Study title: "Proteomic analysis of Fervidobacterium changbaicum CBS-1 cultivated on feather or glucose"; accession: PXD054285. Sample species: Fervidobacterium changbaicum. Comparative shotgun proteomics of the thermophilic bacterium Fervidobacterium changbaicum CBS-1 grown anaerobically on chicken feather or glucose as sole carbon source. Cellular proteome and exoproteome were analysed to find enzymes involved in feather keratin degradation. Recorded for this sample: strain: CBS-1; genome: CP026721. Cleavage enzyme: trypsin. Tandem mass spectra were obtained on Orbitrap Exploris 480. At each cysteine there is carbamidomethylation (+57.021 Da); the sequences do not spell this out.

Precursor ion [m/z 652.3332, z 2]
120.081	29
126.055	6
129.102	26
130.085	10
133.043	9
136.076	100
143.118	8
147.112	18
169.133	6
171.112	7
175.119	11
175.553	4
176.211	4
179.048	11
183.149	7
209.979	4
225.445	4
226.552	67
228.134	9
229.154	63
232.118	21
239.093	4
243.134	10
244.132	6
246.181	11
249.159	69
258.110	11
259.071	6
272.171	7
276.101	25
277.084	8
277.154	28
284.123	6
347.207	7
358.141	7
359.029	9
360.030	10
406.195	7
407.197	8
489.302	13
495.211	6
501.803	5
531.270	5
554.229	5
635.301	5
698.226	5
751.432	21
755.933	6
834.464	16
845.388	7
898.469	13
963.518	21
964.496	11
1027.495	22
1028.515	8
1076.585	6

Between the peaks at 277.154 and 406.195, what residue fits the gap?
They sit 129.041 apart, and that matches glutamate (E) (residue mass 129.043).

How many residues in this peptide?
11 residues long.

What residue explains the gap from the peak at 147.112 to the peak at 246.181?
Observed 99.069, residue mass 99.068, matched to valine (V).

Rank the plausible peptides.
YLEM[+15.9949]VYGSVVK
Chance of being right: 99%
Other contenders: nothing close

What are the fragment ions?
* 129.10 = y1-18
* 130.09 = y1-17
* 136.08 = imm. Y
* 147.11 = y1
* 229.15 = y2-17
* 243.13 = int. LE
* 246.18 = y2
* 249.16 = a2
* 277.08 = int. EM[+15.9949]
* 277.15 = b2
* 406.20 = b3
* 489.30 = y5
* 751.43 = y7
* 898.47 = y8
* 963.52 = y9-64

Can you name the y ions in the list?
y1, y2, y5, y7 and y8.

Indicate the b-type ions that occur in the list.
b2 and b3.